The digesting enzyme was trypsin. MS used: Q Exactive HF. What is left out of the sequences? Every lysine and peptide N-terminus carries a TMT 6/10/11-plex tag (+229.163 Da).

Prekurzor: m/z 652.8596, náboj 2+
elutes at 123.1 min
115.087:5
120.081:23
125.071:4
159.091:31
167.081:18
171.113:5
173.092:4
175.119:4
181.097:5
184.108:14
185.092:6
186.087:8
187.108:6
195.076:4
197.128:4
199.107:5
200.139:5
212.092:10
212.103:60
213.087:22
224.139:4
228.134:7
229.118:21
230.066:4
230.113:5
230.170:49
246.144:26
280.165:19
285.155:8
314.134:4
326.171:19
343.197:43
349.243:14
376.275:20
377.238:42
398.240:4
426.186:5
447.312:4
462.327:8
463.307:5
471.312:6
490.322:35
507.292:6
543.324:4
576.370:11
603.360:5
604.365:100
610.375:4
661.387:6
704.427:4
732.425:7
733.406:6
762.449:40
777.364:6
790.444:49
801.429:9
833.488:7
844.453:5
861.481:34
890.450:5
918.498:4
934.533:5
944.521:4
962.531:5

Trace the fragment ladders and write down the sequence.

For precursor m/z 652.8596 and charge 2+: neutral mass 1303.705 Da.

b-ion ladder, read starting at the N-terminus, from a single proton (1.007):
b1 377.238: +376.231 = F with the terminal +229.16
b2 490.322: +113.084 = L/I
b3 604.365: +114.043 = N
b4 790.444: +186.079 = W
b5 861.481: +71.037 = A
b6 962.531: +101.050 = T
Taking water and the last b ion from MH+ leaves 324.17 = an unassigned stretch

Reading, N- to C-terminus: FLNWAT[324.17 Da] (unresolved stretches are given as masses). Any L could be I.

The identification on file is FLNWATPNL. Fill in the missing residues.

324.17: PNL, 324.180 by calculation
The peptide's calculated mass is 1303.713 Da.

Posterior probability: 0.99
Peak labels:
- 120.081: immonium F
- 159.091: immonium W
- 171.113: internal TP-CO
- 173.092: internal AT
- 181.097: internal TP-H2O
- 184.108: internal PN-CO
- 199.107: internal TP
- 212.103: internal PN
- 228.134: y2-H2O
- 229.118: y2-NH3
- 230.170: tag ion
- 246.144: y2
- 326.171: y3-NH3
- 343.197: y3
- 349.243: a1
- 377.238: b1
- 462.327: a2
- 490.322: b2
- 576.370: a3
- 604.365: b3
- 762.449: a4
- 790.444: b4
- 833.488: a5
- 844.453: b5-NH3
- 861.481: b5
- 934.533: a6
- 944.521: b6-H2O
- 962.531: b6